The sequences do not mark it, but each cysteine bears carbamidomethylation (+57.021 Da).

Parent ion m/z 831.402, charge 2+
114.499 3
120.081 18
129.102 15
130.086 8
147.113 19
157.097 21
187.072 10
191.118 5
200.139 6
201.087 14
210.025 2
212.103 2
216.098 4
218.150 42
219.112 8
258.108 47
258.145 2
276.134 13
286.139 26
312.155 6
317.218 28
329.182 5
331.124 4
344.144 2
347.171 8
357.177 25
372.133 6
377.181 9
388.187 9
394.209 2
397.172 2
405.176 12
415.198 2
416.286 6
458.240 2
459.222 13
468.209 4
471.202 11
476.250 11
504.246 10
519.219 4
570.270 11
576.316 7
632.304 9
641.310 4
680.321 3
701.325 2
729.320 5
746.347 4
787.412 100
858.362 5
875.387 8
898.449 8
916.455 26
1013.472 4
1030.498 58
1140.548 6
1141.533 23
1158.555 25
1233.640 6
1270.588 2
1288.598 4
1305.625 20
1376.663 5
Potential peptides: {"VGEAFQNEPNCVVAK": "firm"}
Modifications: only the fixed ones
Monoisotopic mass: 1660.7879 Da
Explained intensity: 91%
Source protein: protein disulfide-isomerase (PLOB_00040313, A0ABN8PCJ7)
Protein positions: 182-196
Observed mass: 1660.789 Da
Residues whose order the peaks leave open: V1-G2, P9-N10
Annotation: 147.113 (y1); 218.150 (y2); 317.218 (y3); 416.286 (y4); 576.316 (y5); 787.412 (y7); 394.209 (y7^2+); 916.455 (y8); 1030.498 (y9); 1158.555 (y10); 1305.625 (y11); 1376.663 (y12); 157.097 (b2); 286.139 (b3); 357.177 (b4); 504.246 (b5); 632.304 (b6); 746.347 (b7); 875.387 (b8); 130.086 (y1-NH3); 200.139 (y2-H2O); 898.449 (y8-H2O); 1013.472 (y9-NH3); 1140.548 (y10-H2O); 1141.533 (y10-NH3); 1288.598 (y11-NH3); 680.321 (y12-NH3^2+); 729.320 (b7-NH3); 858.362 (b8-NH3); 129.102 (a2); 258.145 (a3); 329.182 (a4); 476.250 (a5); 187.072 (int GE); 191.118 (int AF-CO); 201.087 (int EA); 212.103 (int PN); 219.112 (int AF); 258.108 (int GEA); 276.134 (int FQ); 347.171 (int AFQ); 372.133 (int PNC); 405.176 (int GEAF); 471.202 (int PNCV); 519.219 (int FQNE); 570.270 (int PNCVV); 641.310 (int PNCVVA); 120.081 (immonium F)

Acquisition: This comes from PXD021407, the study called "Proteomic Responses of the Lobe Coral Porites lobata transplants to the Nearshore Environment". Organism: Porites lobata. Coral host S9 fraction in 6 M urea, centrifuged to remove zooxanthellae; reduced, alkylated, trypsin-digested; nanoLC C18 (5-35% acetonitrile, 90 min) on Q Exactive, top-20 DDA, triplicate injections, QC every 5th injection. The sample: material: coral fragment; extract: host S9 post-mitochondrial protein fraction, tryptic digest. Protease: trypsin. Which instrument and fragmentation? Q Exactive and HCD.